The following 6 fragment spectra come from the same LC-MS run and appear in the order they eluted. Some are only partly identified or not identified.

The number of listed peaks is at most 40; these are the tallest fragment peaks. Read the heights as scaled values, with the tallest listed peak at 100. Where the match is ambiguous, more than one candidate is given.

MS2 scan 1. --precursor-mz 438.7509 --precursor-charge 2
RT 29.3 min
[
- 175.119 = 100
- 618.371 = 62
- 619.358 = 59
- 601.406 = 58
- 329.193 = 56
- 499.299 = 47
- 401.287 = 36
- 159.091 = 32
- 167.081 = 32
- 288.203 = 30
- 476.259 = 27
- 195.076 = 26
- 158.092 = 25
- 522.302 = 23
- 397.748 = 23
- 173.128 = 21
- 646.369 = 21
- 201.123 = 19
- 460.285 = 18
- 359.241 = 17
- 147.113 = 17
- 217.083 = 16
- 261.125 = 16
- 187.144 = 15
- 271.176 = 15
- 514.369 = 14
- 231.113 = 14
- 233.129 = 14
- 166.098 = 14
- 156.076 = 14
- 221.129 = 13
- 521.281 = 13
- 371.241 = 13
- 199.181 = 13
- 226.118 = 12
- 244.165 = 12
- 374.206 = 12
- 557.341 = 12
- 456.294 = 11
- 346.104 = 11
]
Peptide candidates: {"QM[+15.9949]SLLLR": "fairly confident"}
Formula: C37H69N11O11S
Mass error: -3.0 ppm
Precursor neutral mass: 875.487 Da
Fragment assignments: 158.092 [y1-NH3]; 175.119 [y1]; 271.176 [y2-NH3]; 288.203 [y2]; 346.104 [b3-NH3]; 401.287 [y3]; 514.369 [y4]; 601.406 [y5]

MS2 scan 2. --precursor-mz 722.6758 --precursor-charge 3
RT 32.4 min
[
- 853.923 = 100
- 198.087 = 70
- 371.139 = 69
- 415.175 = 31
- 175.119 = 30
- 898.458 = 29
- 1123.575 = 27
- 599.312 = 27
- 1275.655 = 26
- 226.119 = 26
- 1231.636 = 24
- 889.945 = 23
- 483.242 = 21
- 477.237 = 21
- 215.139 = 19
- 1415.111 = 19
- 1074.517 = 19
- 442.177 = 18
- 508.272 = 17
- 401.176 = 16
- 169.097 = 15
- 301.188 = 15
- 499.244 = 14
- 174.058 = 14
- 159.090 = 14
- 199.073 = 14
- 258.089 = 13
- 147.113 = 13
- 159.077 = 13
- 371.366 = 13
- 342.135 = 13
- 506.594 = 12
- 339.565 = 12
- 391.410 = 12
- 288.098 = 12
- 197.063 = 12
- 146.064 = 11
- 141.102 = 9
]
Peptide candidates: {"[+42.0106]-MNTAPASGDRPQPQIQPC[+57.0215]R": "fairly confident"}
Formula: C88H144N30O30S2
Mass error: -2.3 ppm
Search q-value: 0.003
Taxon: Madurella mycetomatis
Precursor neutral mass: 2165.006 Da
Fragment assignments: 146.064 [a1]; 174.058 [b1]; 175.119 [y1]; 288.098 [b2]; 371.139 [b3-H2O]; 415.175 [y3-NH3]; 442.177 [b4-H2O]; 853.923 [y15^2]; 898.458 [y7]; 1123.575 [y9]

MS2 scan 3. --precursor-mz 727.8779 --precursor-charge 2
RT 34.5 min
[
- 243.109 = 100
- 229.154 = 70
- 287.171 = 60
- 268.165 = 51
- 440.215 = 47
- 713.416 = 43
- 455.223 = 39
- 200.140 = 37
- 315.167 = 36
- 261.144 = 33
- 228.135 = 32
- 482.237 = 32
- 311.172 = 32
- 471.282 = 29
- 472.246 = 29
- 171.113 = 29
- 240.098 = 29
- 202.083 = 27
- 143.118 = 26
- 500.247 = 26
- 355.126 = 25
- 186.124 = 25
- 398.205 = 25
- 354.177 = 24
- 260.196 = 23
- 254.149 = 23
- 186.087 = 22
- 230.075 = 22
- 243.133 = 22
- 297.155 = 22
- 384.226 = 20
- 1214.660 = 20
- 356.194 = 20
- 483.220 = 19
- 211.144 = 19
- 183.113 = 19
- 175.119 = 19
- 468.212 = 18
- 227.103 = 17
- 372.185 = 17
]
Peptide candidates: {"GANLEEQGKGPLLE": "leaning"}
Precursor neutral mass: 1453.741 Da
Fragment assignments: 243.109 [b3]; 243.133 [y2-H2O]; 261.144 [y2]; 268.165 [int GPL]; 356.194 [b4]; 455.223 [b9-H2O^2]; 468.212 [b5-NH3]; 471.282 [y4]; 713.416 [y7]

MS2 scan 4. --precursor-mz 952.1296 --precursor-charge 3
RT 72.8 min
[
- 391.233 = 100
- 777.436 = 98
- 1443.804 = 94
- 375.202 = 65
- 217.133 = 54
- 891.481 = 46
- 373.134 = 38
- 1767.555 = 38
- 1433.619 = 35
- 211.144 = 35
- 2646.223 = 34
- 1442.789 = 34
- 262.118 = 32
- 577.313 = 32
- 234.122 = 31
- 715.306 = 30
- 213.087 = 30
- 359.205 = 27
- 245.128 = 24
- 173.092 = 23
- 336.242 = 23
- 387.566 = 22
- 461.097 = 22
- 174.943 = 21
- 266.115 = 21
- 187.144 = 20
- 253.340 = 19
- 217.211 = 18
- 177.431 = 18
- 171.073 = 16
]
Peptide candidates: unknown
Precursor neutral mass: 2853.367 Da

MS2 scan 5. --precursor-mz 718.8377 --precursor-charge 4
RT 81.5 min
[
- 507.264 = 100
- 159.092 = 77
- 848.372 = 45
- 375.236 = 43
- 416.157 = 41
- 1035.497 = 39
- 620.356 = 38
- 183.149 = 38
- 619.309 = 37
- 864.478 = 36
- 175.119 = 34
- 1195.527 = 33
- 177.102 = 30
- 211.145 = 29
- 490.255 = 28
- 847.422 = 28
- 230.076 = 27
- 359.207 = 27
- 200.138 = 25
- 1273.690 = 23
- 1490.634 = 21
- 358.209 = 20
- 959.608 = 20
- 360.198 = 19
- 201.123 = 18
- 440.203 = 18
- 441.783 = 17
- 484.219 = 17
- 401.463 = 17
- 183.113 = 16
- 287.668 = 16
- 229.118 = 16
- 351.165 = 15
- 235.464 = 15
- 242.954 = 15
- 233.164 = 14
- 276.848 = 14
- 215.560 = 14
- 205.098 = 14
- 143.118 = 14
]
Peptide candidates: none found
Precursor neutral mass: 2871.322 Da

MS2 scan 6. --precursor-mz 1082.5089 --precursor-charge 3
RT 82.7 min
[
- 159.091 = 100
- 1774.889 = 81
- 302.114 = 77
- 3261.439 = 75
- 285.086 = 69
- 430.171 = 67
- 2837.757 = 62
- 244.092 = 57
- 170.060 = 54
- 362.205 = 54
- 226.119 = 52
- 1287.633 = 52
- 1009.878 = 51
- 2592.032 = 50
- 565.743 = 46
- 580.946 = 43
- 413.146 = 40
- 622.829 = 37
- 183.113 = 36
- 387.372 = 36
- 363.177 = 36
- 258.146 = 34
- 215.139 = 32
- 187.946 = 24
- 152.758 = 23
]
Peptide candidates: unidentified
Precursor neutral mass: 3244.505 Da

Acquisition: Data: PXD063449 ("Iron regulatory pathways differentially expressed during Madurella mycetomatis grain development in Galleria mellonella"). The sample was sourced from Madurella mycetomatis. Madurella mycetomatis grain formation was studied in a Galleria mellonella larval infection model by transcriptomics. Conditions of this sample: strain: MM55; material: mycelia; treatment: iron limitation; time: 7 days; medium: iron-deplete yeast nitrogen base with glucose and glutamine, pH 6.5; extract: SDS lysate, FASP tryptic digest. Digestion: trypsin. MS instrument: Q Exactive | fragmentation: HCD.